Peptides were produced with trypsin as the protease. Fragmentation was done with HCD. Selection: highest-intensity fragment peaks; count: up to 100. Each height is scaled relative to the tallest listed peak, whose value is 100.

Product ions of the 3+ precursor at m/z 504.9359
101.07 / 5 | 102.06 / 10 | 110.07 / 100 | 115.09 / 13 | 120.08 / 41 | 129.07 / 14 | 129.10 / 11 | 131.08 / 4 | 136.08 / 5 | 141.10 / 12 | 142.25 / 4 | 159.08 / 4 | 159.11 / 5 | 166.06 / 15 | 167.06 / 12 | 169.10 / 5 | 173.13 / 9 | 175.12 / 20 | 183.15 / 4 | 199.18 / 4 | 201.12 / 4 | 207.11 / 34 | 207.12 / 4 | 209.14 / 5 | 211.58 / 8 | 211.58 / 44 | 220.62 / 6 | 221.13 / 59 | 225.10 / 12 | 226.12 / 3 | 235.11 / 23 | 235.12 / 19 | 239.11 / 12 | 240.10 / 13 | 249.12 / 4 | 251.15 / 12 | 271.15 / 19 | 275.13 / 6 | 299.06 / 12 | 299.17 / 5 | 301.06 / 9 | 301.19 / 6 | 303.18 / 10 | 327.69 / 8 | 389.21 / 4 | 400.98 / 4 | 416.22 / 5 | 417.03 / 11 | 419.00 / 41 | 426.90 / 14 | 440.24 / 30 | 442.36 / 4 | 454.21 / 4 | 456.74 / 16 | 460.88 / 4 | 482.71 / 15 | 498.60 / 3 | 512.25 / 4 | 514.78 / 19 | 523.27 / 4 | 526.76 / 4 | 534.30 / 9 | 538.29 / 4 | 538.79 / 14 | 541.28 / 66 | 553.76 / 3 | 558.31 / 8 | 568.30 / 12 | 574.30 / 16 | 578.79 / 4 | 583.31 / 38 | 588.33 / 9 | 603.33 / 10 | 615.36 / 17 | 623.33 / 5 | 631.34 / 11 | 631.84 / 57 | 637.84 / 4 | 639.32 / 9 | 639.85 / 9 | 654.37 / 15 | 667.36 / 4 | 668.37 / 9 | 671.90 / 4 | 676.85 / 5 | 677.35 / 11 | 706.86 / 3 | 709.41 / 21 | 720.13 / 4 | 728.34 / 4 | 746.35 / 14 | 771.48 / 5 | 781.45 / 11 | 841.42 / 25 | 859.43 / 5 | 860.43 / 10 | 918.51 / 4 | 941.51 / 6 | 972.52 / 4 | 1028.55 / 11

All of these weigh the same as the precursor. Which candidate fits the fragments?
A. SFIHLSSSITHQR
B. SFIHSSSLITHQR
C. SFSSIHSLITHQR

Best fit: B

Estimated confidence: almost certain, 99%
Ions assigned:
101.07,imm. Q
110.07,imm. H
120.08,imm. F
173.13,internal SL-CO
175.12,y1
201.12,internal SL
207.11,a2
220.62,y3++
225.10,internal HS
235.11,b2
239.11,internal TH
251.15,internal IH
271.15,y4++
303.18,y2
327.69,y5++
389.21,y10+++
426.90,y11+++
440.24,y3
514.78,y9++
523.27,y4-H2O
541.28,y4
574.30,y10-H2O++
583.31,y10++
639.85,y11++
654.37,y5
728.34,b7-H2O
746.35,b7
841.42,b8-H2O
859.43,b8
941.51,y8
972.52,b9
1028.55,y9